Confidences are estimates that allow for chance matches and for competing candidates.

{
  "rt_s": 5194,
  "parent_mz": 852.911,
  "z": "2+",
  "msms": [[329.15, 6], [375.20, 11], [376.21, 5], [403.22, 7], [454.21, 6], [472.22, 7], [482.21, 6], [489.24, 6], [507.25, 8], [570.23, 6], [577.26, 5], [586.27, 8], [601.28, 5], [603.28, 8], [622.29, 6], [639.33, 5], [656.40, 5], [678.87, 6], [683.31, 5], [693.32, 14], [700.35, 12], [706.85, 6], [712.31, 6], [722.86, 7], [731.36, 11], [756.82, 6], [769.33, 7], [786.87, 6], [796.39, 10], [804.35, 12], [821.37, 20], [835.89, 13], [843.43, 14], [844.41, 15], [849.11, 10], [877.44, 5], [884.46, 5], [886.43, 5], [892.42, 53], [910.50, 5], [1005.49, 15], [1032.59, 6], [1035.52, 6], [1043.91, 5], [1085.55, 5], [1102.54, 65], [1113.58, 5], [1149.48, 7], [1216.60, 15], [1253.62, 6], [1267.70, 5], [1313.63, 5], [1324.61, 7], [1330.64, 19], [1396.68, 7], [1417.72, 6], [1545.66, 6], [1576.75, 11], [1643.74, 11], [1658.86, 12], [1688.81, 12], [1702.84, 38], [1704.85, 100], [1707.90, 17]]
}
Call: NFINNPLAQADW(+31.99)AAK
How sure: good
Elemental formula: C76H113N21O24; Explained intensity: 42%; Protein match: Myosin-9 (MYH9, P35579); Measured neutral mass: 1703.807 Da; Stretches of unproven order: N1-I3, W12-K15
Ions assigned: 375.20 b3 | 472.22 b4-NH3 | 489.24 b4 | 507.25 y4 | 586.27 b5-NH3 | 603.28 b5 | 622.29 y5 | 683.31 b6-NH3 | 693.32 y6 | 700.35 b6 | 796.39 b7-NH3 | 804.35 y7-NH3 | 821.37 y7 | 844.41 precursor-NH3²⁺ | 884.46 b8 | 892.42 y8 | 1005.49 y9 | 1102.54 y10 | 1216.60 y11 | 1313.63 y12-NH3 | 1330.64 y12

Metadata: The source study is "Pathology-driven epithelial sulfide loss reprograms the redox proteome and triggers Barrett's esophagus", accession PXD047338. Organism(s): Homo sapiens. Recorded for this sample: material: esophageal biopsy. Proteins were cut into peptides with trypsin. The mass spectrometer used for acquisition was timsTOF Pro 2.